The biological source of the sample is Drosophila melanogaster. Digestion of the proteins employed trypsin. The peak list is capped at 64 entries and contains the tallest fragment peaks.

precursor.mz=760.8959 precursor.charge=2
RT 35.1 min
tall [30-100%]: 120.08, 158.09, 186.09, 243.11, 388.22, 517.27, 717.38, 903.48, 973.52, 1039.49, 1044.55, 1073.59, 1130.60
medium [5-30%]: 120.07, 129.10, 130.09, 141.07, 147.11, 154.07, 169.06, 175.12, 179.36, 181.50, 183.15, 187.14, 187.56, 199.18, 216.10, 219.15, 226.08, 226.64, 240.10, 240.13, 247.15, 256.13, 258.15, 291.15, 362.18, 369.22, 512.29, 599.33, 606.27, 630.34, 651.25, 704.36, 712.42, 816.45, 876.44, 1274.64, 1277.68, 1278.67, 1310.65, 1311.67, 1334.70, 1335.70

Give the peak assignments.
120.08 imm(F), 158.09 y1-NH3, 1044.55 y9, 973.52 y8, 1274.64 y11, 712.42 y6, 599.33 y5, 219.15 a2, 512.29 y4, 247.15 b2, 175.12 y1

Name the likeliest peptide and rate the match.
VFTEANFLSSHLR (0.95)
Likely interfering peptide: NAGFGGLSVSIEGPSK (2+), giving 147.11 y1, 186.09 b2, 243.11 b3, 388.22 y4, 517.27 y5, 630.34 y6, 717.38 y7, 816.45 y8, 903.48 y9, 1073.59 y11, 1130.60 y12, 1277.68 y13, 1334.70 y14